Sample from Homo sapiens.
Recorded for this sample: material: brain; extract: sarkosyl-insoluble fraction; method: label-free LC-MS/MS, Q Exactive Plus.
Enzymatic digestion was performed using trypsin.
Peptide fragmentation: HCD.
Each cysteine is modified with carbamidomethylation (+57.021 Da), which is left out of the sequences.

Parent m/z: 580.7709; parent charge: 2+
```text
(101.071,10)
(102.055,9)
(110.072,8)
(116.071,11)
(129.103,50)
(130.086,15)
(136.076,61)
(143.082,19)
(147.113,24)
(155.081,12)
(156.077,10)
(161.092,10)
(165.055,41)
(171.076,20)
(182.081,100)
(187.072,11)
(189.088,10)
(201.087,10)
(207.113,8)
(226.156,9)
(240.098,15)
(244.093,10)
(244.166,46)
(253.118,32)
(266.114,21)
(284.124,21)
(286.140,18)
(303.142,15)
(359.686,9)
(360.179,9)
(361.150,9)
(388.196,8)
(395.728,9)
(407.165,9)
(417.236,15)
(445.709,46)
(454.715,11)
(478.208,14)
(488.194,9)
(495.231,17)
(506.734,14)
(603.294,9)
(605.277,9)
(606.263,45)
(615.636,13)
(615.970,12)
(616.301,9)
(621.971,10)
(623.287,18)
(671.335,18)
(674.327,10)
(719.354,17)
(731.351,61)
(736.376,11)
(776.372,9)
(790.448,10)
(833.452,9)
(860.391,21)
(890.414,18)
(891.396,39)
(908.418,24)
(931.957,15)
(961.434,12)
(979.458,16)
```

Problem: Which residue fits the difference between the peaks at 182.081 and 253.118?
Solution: Gap: 71.037 | Match: alanine (A) | Residue mass: 71.037

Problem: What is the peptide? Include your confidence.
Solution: {"QASHAQLGDAY": "99%"}

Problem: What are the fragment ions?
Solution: y1+ at 182.081 | y2+ at 253.118 | y9+ at 961.434 | b5+ at 495.231 | b6+ at 623.287 | b7+ at 736.376 | b9+ at 908.418 | b9++ at 454.715 | b10+ at 979.458 | b4-NH3+ at 407.165 | b5-NH3+ at 478.208 | b6-H2O+ at 605.277 | b6-NH3+ at 606.263 | b6-H2O++ at 303.142 | b7-NH3+ at 719.354 | b7-H2O++ at 359.686 | b7-NH3++ at 360.179 | b8-NH3+ at 776.372 | b8-H2O++ at 388.196 | b9-H2O+ at 890.414 | b9-NH3+ at 891.396 | b9-H2O++ at 445.709 | a1+ at 101.071 | internal DA at 187.072 | internal GDA at 244.093 | internal LGD at 286.140 | imm. H at 110.072 | imm. Y at 136.076

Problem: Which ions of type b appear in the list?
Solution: b5, b6, b7, b9 and b10.

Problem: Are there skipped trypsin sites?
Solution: There are none.

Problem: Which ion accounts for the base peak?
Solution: Ion y1+ is the peak at m/z 182.081: the last residue (Y), charge 1+.

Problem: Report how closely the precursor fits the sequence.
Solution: Calculated m/z 580.7702 implies an error of +1.2 ppm.